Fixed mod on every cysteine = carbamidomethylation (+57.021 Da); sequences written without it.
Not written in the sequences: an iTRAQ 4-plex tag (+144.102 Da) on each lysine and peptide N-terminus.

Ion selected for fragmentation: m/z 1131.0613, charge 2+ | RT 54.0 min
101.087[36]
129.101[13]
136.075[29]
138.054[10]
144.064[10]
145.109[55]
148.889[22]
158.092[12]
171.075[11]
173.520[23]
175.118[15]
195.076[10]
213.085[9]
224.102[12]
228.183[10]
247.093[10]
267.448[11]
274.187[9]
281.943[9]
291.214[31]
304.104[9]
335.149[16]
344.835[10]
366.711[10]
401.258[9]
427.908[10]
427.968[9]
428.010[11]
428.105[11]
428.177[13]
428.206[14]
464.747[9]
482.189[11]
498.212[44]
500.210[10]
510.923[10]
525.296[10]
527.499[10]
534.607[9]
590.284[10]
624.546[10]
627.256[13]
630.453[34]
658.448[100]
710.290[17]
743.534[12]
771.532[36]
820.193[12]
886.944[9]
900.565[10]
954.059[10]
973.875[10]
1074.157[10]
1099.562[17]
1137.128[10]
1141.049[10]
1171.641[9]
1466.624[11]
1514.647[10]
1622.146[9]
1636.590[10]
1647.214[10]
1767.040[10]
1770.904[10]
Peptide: IQKLESDVSAQM[Oxidation]EYCR [90%]
Elemental formula: C89[13C]6H157N25[15N]2O32S2 | Species: Homo sapiens | Precursor neutral mass: 2260.108 Da
Assignments: 136.075 -> immonium Y | 145.109 -> cleaved tag | 158.092 -> y1-NH3 | 175.118 -> y1 | 335.149 -> y2 | 498.212 -> y3 | 627.256 -> y4 | 630.453 -> a3 | 658.448 -> b3 | 710.290 -> y5-CH4SO | 743.534 -> a4 | 771.532 -> b4

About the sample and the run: Material from Homo sapiens was analysed. The study examines the proteomic basis of intracranial aneurysm formation, rupture and subsequent cerebral vasospasm. Pooled brain vessel tissue and serum from three patient subgroups with intracranial aneurysm and a control group without cerebrovascular disorder were compared by iTRAQ labelling, with each run holding all four groups. Recorded for this sample: material: brain vessel tissue; groups in itraq mix: control and three intracranial aneurysm subgroups (pooled). The peptides come from proteins digested with trypsin. Data were collected with HCD fragmentation on LTQ Orbitrap.